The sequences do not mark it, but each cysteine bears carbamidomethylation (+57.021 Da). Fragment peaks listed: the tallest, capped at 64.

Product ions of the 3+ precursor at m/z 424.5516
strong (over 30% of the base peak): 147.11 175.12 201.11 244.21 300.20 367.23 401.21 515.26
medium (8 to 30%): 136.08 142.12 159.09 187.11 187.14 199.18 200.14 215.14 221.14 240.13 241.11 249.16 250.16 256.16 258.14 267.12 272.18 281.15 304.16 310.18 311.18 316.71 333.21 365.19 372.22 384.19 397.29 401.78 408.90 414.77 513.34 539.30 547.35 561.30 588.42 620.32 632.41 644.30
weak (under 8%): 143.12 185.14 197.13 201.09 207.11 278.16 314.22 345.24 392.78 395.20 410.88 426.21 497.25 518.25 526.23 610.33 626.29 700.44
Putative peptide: EKWIAENPER (confidence 0.99)
Formula: C56H86N16O18
Error: +1.9 ppm
Cleavages seen: 6 of 9
Protein match: Sulfotransferase (EHI_140740, C4M3P6)
Taxon: Entamoeba histolytica
Ions assigned:
401.21 y3
175.12 y1
201.11 y3++
515.26 y4
644.30 y5
539.30 b4-H2O
240.13 b2-H2O
304.16 y2
384.19 y3-NH3
258.14 b2
159.09 immonium W
426.21 b3-H2O
610.33 b5-H2O
497.25 y4-H2O
626.29 y5-H2O

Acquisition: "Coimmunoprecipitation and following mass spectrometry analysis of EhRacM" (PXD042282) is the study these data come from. The sample was sourced from Entamoeba histolytica HM-1:IMSS. Sample details: strain: HM-1:IMSS; material: trophozoites; genotype: HA-EhRacM overexpression; treatment: DSP crosslinking; medium: BIS medium; extract: anti-HA co-immunoprecipitation eluate. Protease for the digest: trypsin. Measured on Orbitrap Fusion Lumos.